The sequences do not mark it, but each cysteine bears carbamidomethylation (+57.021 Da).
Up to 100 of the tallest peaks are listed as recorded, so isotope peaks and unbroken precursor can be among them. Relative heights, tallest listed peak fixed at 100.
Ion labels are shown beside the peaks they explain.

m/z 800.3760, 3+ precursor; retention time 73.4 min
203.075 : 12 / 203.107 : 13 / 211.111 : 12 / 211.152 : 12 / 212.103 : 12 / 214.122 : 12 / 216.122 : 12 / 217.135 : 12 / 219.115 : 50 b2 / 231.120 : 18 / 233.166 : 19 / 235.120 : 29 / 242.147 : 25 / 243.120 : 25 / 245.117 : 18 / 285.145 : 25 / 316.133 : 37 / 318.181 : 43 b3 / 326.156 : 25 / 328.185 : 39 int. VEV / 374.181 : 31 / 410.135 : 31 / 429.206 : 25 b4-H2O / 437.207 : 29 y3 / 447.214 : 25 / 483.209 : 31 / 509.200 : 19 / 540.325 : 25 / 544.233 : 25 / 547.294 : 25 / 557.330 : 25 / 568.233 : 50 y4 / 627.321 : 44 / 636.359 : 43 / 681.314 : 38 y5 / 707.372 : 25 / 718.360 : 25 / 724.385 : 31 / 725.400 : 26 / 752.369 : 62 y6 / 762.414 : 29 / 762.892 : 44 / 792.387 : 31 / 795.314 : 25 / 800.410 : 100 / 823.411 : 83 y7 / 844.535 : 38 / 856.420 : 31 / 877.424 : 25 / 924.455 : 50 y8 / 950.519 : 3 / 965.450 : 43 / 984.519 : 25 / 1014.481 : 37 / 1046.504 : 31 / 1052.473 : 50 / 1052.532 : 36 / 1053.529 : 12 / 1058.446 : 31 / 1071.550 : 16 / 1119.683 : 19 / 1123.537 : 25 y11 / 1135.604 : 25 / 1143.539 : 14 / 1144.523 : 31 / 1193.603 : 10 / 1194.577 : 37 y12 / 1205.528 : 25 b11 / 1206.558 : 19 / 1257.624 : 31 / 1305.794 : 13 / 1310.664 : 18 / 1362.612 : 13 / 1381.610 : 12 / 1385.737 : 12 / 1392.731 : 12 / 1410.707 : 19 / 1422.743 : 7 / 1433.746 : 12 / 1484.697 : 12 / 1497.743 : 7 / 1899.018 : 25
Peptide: AFVEVNEEGTEAAGATAAIMMMR [fairly high, 90%]
PTMs: none
Elemental formula: C100H163N27O35S3
Calculated monoisotopic mass: 2398.0967 Da
Precursor error: +3.9 ppm
Share of listed intensity explained: 25%
Bonds covered: 10 of 22
Precursor neutral mass: 2398.106 Da
Order taken from the database: A1-F2, E4-E11, A13-A15, M21-R23

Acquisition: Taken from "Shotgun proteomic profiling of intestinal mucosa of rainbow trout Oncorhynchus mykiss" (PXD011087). The sample was obtained from Oncorhynchus mykiss. The protein sample was treated with trypsin for digestion. The data come from TripleTOF 5600.